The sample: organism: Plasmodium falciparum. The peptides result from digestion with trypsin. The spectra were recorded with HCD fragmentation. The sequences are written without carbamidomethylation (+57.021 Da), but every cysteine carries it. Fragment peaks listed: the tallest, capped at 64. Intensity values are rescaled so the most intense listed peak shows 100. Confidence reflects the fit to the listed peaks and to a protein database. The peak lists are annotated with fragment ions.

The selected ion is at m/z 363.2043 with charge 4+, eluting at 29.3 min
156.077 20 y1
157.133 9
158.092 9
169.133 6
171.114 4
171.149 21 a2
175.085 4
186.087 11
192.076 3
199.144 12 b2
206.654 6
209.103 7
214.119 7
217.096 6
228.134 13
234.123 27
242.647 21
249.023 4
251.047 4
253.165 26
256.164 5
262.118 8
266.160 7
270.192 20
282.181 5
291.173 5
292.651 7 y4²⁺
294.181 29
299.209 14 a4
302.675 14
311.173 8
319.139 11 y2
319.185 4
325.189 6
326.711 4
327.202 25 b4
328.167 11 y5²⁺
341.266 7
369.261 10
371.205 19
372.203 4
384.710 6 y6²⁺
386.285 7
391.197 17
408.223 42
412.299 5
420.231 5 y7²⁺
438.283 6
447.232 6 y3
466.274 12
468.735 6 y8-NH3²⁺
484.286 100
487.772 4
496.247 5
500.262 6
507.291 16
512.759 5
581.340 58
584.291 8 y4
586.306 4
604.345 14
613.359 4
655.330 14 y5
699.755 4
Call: VVAGVANALAHKYH (prob. 99%)
Mods: none; Chemical formula: C66H104N20O17; Theoretical neutral mass: 1448.7888 Da; Mass error: -0.5 ppm; Cleavages seen: 9 of 13; Precursor neutral mass: 1448.788 Da; Residues the ladder does not order: A3-G4, V5-N7
Likely co-fragmented peptide: LRVDPVNFK, charge 3, m/z 363.21; its peaks: b2 270.192, y2 294.181, b3 369.261, y3 408.223, b4 484.286, y4 507.291, b5 581.340, y5 604.345